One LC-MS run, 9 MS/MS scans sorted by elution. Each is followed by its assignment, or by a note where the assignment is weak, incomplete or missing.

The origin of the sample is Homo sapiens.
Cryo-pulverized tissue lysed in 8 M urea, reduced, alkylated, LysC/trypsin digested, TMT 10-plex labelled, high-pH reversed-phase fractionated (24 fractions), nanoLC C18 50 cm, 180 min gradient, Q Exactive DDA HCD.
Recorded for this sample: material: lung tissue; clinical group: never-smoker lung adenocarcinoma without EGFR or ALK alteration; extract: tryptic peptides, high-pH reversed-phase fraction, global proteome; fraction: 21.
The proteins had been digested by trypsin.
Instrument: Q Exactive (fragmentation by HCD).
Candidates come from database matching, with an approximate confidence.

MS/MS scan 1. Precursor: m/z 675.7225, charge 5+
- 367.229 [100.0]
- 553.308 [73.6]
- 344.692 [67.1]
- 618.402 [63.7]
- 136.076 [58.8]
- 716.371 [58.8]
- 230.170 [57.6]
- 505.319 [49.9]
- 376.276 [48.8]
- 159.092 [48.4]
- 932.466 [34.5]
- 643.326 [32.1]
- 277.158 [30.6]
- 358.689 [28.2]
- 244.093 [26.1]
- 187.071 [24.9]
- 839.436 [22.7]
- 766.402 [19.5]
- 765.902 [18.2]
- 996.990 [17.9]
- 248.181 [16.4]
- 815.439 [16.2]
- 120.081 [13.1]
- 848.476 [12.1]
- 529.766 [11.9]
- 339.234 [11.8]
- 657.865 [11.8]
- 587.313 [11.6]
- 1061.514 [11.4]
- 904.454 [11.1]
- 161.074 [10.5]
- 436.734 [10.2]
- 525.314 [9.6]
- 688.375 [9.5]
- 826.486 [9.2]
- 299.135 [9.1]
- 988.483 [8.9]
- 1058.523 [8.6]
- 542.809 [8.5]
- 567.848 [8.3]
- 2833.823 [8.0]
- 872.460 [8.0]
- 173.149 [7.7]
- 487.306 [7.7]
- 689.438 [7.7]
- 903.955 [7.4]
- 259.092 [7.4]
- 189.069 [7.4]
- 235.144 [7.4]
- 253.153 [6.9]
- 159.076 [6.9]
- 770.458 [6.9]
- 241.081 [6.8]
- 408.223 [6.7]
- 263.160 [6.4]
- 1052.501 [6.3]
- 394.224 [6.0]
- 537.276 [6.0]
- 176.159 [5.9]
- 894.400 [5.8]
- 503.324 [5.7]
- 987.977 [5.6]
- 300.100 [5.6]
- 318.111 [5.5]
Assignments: 376.276 [y1]; 505.319 [y2]; 618.402 [y3]; 689.438 [y4]; 367.229 [b1]; 553.308 [b2]; 277.158 [b2^2+]; 716.371 [b3]; 358.689 [b3^2+]; 815.439 [b4]; 408.223 [b4^2+]; 872.460 [b5]; 436.734 [b5^2+]; 1058.523 [b7]; 529.766 [b7^2+]; 487.306 [y2-18]; 339.234 [a1]; 525.314 [a2]; 688.375 [a3]; 159.076 [internal-GE-28]; 161.074 [internal-GM-28]; 187.071 [internal-GE]; 189.069 [internal-GM]; 241.081 [internal-EE-18]; 244.093 [internal-GEG]; 259.092 [internal-EE]; 300.100 [internal-EGM-18]; 318.111 [internal-EGM]; 120.081 [Imm-F]; 136.076 [Imm-Y]; 159.092 [Imm-W]; 230.170 [intact tag]
Peptide call: (tmt)-HWYVGEGMEEGEFSEAREDM(ox)AALEK(tmt)
Probability: 50%
Other candidates: (tmt)-HWYVGEGM(ox)EEGEFSEAREDMAALEK(tmt), probability 40%

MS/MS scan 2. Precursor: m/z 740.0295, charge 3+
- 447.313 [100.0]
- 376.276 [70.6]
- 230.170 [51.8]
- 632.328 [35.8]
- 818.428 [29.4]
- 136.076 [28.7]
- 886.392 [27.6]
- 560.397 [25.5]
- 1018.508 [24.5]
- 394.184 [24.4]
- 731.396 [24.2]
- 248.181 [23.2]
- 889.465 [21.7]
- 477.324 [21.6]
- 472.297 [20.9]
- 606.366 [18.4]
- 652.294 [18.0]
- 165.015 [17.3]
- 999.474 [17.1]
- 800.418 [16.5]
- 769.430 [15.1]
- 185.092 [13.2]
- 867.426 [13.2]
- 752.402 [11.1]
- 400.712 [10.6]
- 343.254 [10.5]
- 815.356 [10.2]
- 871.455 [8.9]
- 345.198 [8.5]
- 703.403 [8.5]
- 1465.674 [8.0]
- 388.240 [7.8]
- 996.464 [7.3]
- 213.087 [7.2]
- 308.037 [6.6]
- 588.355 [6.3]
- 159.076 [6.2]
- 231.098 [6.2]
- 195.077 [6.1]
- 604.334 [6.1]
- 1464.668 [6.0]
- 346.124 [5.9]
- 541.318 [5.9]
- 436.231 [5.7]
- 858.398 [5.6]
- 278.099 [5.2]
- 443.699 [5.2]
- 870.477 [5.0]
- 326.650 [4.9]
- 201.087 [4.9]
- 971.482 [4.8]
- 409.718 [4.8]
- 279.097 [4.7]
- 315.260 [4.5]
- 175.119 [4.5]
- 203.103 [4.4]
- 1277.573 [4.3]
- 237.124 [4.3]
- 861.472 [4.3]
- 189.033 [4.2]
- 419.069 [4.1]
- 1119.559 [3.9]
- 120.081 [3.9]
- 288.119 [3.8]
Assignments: 376.276 [y1]; 477.324 [y2]; 606.366 [y3]; 769.430 [y4]; 870.477 [y5]; 345.198 [b1]; 652.294 [b3]; 326.650 [b3^2+]; 815.356 [b4]; 886.392 [b5]; 443.699 [b5^2+]; 999.474 [b6]; 1277.573 [b8]; 588.355 [y3-18]; 752.402 [y4-17]; 858.398 [a5]; 971.482 [a6]; 288.119 [internal-DAT]; 136.076 [Imm-Y]; 230.170 [intact tag]
Peptide call: (tmt)-DC(triox)RYALYDATYETK(tmt)
Probability: 90%
Error: +0.1 ppm; Bond coverage: 11 of 13; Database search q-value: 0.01

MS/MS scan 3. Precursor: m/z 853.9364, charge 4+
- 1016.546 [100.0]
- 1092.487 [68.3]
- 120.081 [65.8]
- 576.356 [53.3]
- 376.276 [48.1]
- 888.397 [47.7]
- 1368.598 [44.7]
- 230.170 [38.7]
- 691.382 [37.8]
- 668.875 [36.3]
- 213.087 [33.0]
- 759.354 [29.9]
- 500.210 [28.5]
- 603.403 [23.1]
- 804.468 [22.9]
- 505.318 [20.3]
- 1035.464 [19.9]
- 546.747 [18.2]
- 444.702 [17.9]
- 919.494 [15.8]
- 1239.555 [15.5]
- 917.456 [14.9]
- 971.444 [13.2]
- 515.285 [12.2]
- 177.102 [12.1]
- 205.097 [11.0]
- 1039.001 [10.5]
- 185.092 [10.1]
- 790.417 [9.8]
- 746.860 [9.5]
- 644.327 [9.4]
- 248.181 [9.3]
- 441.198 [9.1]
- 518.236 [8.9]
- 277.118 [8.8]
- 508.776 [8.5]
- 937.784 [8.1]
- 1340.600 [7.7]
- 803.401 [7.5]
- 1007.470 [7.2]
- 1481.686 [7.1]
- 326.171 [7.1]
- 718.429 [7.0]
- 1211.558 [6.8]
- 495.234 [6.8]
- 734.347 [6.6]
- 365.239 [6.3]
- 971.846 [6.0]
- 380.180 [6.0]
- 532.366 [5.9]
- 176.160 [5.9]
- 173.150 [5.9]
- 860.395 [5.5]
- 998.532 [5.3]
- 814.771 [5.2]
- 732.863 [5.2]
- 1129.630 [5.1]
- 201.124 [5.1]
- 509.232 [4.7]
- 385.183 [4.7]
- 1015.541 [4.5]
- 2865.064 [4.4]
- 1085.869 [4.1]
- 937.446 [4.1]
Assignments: 376.276 [y1]; 532.366 [y3]; 603.403 [y4]; 718.429 [y5]; 668.875 [y10^2+]; 790.417 [y12^2+]; 746.860 [b11^2+]; 803.401 [b12^2+]; 917.456 [b14^2+]; 1039.001 [b16^2+]; 937.446 [b22^3+]; 230.170 [intact tag]; 937.784 [b22^3+ isotope]
Peptide call: (tmt)-RAEDGS(fo)VIDYELIDQDARDLYDAGVK(tmt)
Probability: 30%

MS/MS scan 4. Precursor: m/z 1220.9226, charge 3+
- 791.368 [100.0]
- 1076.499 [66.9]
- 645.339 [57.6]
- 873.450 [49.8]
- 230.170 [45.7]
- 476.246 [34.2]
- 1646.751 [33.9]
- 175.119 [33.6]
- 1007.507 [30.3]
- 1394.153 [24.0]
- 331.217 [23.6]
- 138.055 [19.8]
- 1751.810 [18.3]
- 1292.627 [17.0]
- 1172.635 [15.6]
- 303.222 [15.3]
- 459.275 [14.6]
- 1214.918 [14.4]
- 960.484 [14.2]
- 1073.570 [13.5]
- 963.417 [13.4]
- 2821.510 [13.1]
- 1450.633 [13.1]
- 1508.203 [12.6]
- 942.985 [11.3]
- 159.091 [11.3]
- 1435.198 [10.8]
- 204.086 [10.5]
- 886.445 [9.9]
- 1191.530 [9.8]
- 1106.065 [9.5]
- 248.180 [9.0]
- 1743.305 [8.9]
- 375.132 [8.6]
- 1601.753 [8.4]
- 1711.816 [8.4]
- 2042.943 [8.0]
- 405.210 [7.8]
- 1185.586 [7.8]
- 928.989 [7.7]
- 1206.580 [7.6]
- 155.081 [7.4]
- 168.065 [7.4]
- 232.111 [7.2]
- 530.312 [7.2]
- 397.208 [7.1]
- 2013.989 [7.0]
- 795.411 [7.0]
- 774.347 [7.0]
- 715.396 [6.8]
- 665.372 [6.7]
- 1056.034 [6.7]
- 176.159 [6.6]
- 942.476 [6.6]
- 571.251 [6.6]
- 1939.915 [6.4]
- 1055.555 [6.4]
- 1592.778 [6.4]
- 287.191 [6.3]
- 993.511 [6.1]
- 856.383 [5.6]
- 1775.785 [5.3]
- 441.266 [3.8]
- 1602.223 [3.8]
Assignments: 175.119 [y1]; 405.210 [y3]; 476.246 [y4]; 791.368 [y6]; 963.417 [y8]; 1076.499 [y9]; 1191.530 [y10]; 1450.633 [y12]; 1646.751 [y14]; 1775.785 [y15]; 2042.943 [y18]; 1394.153 [y24^2+]; 1508.203 [y26^2+]; 331.217 [b1]; 459.275 [b2]; 530.312 [b3]; 645.339 [b4]; 873.450 [b6]; 960.484 [b7]; 1073.570 [b8]; 1172.635 [b9]; 886.445 [b14^2+]; 942.985 [b15^2+]; 2013.989 [b16]; 1007.507 [b16^2+]; 1056.034 [b17^2+]; 1185.586 [b19^2+]; 1292.627 [b21^2+]; 1435.198 [b24^2+]; 1743.305 [b29^2+]; 774.347 [y6-17]; 441.266 [b2-18]; 942.476 [b7-18]; 1055.555 [b8-18]; 303.222 [a1]; 1214.918 [parent-17^3+]; 155.081 [internal-PG]; 375.132 [internal-C(cam)VD]; 397.208 [internal-PGIE]; 571.251 [internal-PVC(cam)VD]; 159.091 [Imm-W]; 230.170 [intact tag]
Peptide call: (tmt)-TQADLDSLVREC(cam)PGIEPVC(cam)VDLGDWEATER isolated at M+1
Probability: 99%
Bond coverage: 22 of 29; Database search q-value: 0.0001; Organism: Homo sapiens

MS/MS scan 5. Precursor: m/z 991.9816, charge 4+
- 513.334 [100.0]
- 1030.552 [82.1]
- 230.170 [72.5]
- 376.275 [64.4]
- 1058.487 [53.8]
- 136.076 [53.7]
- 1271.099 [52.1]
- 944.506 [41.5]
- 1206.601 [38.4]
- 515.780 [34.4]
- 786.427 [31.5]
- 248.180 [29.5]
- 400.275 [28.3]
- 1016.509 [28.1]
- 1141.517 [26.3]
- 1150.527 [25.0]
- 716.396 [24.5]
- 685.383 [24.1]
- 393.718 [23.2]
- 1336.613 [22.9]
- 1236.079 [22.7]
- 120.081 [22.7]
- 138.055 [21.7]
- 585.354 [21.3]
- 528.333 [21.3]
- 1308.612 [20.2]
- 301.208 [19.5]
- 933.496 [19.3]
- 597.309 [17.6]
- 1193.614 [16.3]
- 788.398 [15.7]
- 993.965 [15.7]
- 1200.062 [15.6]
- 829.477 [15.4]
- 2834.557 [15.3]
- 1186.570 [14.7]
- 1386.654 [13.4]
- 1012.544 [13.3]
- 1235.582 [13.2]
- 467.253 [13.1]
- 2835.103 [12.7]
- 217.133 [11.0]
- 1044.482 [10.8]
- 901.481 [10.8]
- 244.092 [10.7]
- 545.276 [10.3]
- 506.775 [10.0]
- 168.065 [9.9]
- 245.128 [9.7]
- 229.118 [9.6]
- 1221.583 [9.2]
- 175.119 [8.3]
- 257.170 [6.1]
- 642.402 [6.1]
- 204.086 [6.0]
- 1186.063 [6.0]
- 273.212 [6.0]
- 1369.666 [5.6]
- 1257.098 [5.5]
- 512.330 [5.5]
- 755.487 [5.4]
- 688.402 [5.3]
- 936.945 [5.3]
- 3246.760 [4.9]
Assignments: 376.275 [y1]; 513.334 [y2]; 257.170 [y2^2+]; 685.383 [y4]; 786.427 [y5]; 393.718 [y5^2+]; 933.496 [y6]; 467.253 [y6^2+]; 1030.552 [y7]; 515.780 [y7^2+]; 1193.614 [y8]; 597.309 [y8^2+]; 301.208 [b1]; 400.275 [b2]; 528.333 [b3]; 585.354 [b4]; 716.396 [b5]; 829.477 [b6]; 944.506 [b7]; 1206.601 [b9]; 1369.666 [b10]; 993.965 [b15^2+]; 1058.487 [b16^2+]; 1150.527 [b18^2+]; 1200.062 [b19^2+]; 1235.582 [b20^2+]; 1271.099 [b21^2+]; 1336.613 [b22^2+]; 1012.544 [y7-18]; 506.775 [y7-18^2+]; 1141.517 [b18-18^2+]; 273.212 [a1]; 688.402 [a5]; 217.133 [internal-PF-28]; 229.118 [internal-LD]; 245.128 [internal-PF]; 120.081 [Imm-F]; 136.076 [Imm-Y]; 230.170 [intact tag]; 1236.079 [b20^2+ isotope]
Peptide call: (tmt)-AVQGMLDFDYVC(cam)SRDEPSVAAMVYPFTGDHK(tmt) isolated at M+1
Probability: 99%
Bond coverage: 23 of 30; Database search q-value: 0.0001; Organism: Homo sapiens

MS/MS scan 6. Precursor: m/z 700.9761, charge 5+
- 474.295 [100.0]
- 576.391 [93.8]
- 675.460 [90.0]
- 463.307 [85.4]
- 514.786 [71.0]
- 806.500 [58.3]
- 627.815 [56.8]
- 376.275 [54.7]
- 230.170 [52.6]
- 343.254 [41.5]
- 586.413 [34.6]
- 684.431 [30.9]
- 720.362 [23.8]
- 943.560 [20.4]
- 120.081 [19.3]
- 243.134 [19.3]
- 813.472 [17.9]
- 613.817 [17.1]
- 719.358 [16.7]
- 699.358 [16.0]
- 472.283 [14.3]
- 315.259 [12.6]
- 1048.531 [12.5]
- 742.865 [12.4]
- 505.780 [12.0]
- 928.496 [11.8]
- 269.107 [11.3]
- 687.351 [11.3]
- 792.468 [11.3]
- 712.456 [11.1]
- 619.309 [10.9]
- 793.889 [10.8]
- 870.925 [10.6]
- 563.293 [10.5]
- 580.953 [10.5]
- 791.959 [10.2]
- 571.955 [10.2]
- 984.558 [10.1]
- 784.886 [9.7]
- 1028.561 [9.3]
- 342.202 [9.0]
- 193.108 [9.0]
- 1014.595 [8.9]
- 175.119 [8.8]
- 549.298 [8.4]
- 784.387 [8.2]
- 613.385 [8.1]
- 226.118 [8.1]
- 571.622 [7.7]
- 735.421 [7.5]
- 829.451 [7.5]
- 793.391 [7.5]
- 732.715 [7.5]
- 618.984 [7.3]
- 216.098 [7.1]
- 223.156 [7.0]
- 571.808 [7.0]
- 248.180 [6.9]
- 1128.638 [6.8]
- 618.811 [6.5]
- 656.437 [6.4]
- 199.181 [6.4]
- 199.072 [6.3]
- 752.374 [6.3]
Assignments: 376.275 [y1]; 463.307 [y2]; 576.391 [y3]; 675.460 [y4]; 806.500 [y5]; 943.560 [y6]; 472.283 [y6^2+]; 1014.595 [y7]; 1128.638 [y8]; 735.421 [y11^2+]; 791.959 [y12^2+]; 343.254 [b1]; 474.295 [b2]; 684.431 [b4]; 813.472 [b5]; 928.496 [b6]; 315.259 [a1]; 656.437 [a4]; 243.134 [internal-LE]; 269.107 [internal-HM]; 342.202 [internal-LEV]; 120.081 [Imm-F]; 230.170 [intact tag]
Peptide call: (tmt)-IMPLEDM(ox)NEFTTHILEVINAHMVLSK(tmt) isolated at M+1
Probability: 95%
Bond coverage: 15 of 25; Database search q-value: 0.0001; Organism: Homo sapiens

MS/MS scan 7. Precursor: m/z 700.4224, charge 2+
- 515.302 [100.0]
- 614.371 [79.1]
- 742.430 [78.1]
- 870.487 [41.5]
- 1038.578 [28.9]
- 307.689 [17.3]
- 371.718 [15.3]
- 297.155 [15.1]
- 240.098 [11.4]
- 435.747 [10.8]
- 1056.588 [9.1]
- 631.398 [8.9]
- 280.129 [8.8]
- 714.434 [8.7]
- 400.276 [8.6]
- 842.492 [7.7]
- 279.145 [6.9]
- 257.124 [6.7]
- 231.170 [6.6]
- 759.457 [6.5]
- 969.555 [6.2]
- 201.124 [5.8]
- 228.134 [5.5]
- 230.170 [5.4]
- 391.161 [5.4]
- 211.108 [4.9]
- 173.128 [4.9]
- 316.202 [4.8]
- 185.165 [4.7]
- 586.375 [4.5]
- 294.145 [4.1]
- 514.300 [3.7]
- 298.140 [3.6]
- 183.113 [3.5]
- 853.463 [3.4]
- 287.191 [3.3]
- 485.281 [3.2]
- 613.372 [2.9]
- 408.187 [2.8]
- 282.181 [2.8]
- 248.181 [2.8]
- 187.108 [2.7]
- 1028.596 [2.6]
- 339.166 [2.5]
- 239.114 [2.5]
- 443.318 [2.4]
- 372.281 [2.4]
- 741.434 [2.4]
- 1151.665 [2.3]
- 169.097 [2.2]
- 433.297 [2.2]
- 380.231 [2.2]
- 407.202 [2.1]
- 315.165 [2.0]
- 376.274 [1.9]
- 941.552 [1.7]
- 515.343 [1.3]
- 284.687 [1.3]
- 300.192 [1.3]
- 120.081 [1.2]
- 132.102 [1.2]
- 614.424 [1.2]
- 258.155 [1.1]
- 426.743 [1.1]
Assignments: 132.102 [y1]; 231.170 [y2]; 287.191 [b1]; 400.276 [b2]; 515.302 [b3]; 614.371 [b4]; 742.430 [b5]; 870.487 [b6]; 969.555 [b7]; 1056.588 [b8]; 853.463 [b6-17]; 1038.578 [b8-18]; 1151.665 [b9-18]; 372.281 [a2]; 586.375 [a4]; 714.434 [a5]; 842.492 [a6]; 1028.596 [a8]; 169.097 [internal-VS-18]; 173.128 [internal-SL-28]; 183.113 [internal-SL-18]; 187.108 [internal-VS]; 201.124 [internal-SL]; 228.134 [internal-VQ]; 257.124 [internal-QQ]; 282.181 [internal-VSL-18]; 297.155 [internal-QVS-18]; 300.192 [internal-VSL]; 315.165 [internal-QVS]; 230.170 [intact tag]
Peptide call: (tmt)-GIDVQQVSLVI
Probability: 99%
Error: +1.2 ppm; Bond coverage: 10 of 10; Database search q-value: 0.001; Specificity: one end was not made by the enzyme

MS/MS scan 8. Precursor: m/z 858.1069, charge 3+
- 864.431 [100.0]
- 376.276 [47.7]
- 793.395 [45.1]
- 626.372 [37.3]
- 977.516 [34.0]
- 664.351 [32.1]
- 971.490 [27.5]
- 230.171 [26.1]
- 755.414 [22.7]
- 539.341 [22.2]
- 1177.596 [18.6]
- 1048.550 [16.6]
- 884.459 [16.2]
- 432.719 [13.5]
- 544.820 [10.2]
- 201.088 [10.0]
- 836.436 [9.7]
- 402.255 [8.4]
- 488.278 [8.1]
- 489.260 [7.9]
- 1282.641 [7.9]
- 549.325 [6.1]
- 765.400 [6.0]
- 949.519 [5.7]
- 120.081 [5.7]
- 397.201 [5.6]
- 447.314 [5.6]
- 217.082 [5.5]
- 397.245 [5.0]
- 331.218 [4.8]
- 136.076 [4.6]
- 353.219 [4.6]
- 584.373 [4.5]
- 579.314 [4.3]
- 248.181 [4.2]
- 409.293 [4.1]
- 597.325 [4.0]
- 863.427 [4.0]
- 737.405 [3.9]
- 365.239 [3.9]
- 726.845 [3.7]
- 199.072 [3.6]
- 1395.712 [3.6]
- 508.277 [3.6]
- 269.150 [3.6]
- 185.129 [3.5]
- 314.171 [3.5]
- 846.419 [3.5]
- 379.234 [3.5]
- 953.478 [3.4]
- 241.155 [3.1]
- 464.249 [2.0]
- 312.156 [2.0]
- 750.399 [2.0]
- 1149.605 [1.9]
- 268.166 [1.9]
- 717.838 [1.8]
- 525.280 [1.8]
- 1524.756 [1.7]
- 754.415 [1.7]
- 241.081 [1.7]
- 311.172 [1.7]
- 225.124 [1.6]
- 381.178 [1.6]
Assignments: 376.276 [y1]; 539.341 [y2]; 626.372 [y3]; 755.414 [y4]; 884.459 [y5]; 971.490 [y6]; 1282.641 [y9]; 1395.712 [y10]; 1524.756 [y11]; 331.218 [b1]; 402.255 [b2]; 549.325 [b3]; 664.351 [b4]; 793.395 [b5]; 864.431 [b6]; 977.516 [b7]; 1048.550 [b8]; 1177.596 [b9]; 737.405 [y4-18]; 953.478 [y6-18]; 846.419 [b6-18]; 765.400 [a5]; 836.436 [a6]; 949.519 [a7]; 1149.605 [a9]; 185.129 [internal-AI]; 199.072 [internal-D(-h2o)T]; 201.088 [internal-EA]; 217.082 [internal-SE]; 312.156 [internal-LD(-h2o)T]; 314.171 [internal-EAI]; 120.081 [Imm-F]; 136.076 [Imm-Y]; 230.171 [intact tag]
Peptide call: (tmt)-TAFDEAIAELD(-h2o)TLSEESYK(tmt)
Probability: 65%
Other candidates: (tmt)-TAFDEAIAELDT(-h2o)LSEESYK(tmt), probability 20%
Organism: Homo sapiens

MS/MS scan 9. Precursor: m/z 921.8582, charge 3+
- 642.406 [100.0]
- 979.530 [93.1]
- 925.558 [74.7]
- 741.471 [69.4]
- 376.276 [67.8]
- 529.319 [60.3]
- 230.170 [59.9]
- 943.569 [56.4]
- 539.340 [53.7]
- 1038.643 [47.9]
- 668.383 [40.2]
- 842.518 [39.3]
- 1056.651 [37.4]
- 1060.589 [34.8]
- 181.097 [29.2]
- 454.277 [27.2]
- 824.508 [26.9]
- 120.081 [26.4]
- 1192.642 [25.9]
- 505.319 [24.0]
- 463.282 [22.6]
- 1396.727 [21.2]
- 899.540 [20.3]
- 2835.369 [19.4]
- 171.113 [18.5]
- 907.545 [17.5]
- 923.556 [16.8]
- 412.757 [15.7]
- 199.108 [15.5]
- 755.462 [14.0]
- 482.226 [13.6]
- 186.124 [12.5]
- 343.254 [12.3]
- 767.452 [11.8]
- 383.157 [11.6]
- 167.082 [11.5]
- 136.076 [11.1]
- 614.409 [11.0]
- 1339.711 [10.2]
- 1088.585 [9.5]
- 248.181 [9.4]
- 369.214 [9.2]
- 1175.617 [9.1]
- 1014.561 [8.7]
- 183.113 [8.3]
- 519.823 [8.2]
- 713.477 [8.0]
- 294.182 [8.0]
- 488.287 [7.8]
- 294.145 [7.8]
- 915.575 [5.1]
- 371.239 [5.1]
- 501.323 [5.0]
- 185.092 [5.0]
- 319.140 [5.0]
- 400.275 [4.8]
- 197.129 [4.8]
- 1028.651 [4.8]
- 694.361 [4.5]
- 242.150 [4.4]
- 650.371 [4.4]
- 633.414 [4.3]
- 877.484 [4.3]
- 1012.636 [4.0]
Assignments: 376.276 [y1]; 539.340 [y2]; 668.383 [y3]; 767.452 [y4]; 979.530 [y6]; 1192.642 [y8]; 1339.711 [y9]; 1396.727 [y10]; 343.254 [b1]; 400.275 [b2]; 529.319 [b3]; 642.406 [b4]; 741.471 [b5]; 842.518 [b6]; 943.569 [b7]; 1056.651 [b8]; 650.371 [y3-18]; 1060.589 [y7-18]; 1175.617 [y8-17]; 824.508 [b6-18]; 925.558 [b7-18]; 1038.643 [b8-18]; 501.323 [a3]; 614.409 [a4]; 713.477 [a5]; 915.575 [a7]; 1028.651 [a8]; 171.113 [internal-IG]; 181.097 [internal-PT-18]; 199.108 [internal-PT]; 319.140 [internal-GFN]; 369.214 [internal-PTIG]; 120.081 [Imm-F]; 136.076 [Imm-Y]; 230.170 [intact tag]
Peptide call: (tmt)-LGEIVTTIPTIGFNVE(-h2o)TVEYK(tmt)
Probability: 70%
Other candidates: (tmt)-LGEIVTTIPTIGFNVET(-h2o)VEYK(tmt), probability 20%